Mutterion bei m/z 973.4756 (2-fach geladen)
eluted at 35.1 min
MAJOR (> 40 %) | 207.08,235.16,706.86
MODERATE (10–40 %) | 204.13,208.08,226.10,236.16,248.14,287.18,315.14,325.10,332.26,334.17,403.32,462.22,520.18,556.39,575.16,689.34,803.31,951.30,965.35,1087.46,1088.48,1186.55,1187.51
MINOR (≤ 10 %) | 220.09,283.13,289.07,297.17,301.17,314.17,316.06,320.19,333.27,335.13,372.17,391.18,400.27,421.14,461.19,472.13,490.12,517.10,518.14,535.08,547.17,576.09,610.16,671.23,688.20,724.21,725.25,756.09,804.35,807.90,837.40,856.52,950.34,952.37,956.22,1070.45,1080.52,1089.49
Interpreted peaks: 204.13 y2 +GK | 332.26 y3 +Q | 461.19 y4 +E | 575.16 y5 +N | 688.20 y6 +L | 803.31 y7 +D | 950.34 y8 +F | 1087.46 y9 +H | 1186.55 y10 +V | 856.52 y15^2+ | 235.16 b2 +AY | 334.17 b3 +V | 421.14 b4 +S | 314.17 y3-H2O | 315.14 y3-NH3 | 671.23 y6-NH3 | 1070.45 y9-NH3 | 403.32 b4-H2O | 517.10 b5-H2O | 207.08 a2 | 804.35 y7 iso1
Possible peptides:
#1 AYVSNPQVHFDLNEQGK [99%]
Molecular formula: C86H128N24O28; Error: +1.9 ppm; Bond coverage: 12 of 16; Protein: 33 kDa chaperonin (hslO, P37565); Residues: 87-103; Taxon: Bacillus subtilis

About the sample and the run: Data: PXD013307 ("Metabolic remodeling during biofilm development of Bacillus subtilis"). The origin of the sample is Bacillus subtilis subsp. subtilis NCIB 3610 = ATCC 6051 = DSM 10. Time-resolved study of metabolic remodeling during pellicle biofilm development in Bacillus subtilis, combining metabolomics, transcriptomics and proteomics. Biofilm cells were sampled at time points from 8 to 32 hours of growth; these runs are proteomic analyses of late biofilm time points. Recorded for this sample: strain: NCIB 3610; material: pellicle biofilm cells; time: 28 h. Proteolysis: trypsin. The spectra were recorded with HCD fragmentation. MS2 resolution: low (0.5 m/z tolerance).